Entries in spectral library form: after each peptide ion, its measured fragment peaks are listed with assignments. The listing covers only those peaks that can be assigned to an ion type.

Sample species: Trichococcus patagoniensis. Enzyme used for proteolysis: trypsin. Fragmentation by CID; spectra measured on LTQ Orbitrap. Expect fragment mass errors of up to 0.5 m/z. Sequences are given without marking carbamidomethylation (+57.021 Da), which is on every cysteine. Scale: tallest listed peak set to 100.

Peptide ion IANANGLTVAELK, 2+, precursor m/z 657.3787
260.04 7 y2
299.00 9 b3
341.93 4 a4
369.95 9 b4
389.18 19 y3
460.08 29 y4
467.07 15 b5-NH3
484.10 17 b5
523.94 16 b6-NH3
559.17 12 y5
565.14 36 y11++
600.77 11 y12++
636.17 6 b7-H2O
637.04 27 b7-NH3
648.43 100 precursor-H2O++
660.13 16 y6
773.23 14 y7
830.29 63 y8
837.14 10 b9-NH3
854.14 22 b9
907.20 8 b10-H2O
925.23 8 b10
927.35 5 y9-NH3
944.44 74 y9
1015.49 19 y10
1036.28 9 b11-H2O
1054.31 27 b11
1111.44 5 y11-H2O
1112.35 9 y11-NH3
1129.28 33 y11
1149.48 8 b12-H2O
1200.47 8 y12
Confidence: confident, 99%

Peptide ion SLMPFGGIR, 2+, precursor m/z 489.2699
173.17 7 a2
200.86 12 b2
332.13 6 b3
389.13 50 y7++
480.42 45 precursor-H2O++
549.38 2 y5
646.29 100 y6
777.30 28 y7
803.18 2 b8
Confidence: confident, 99%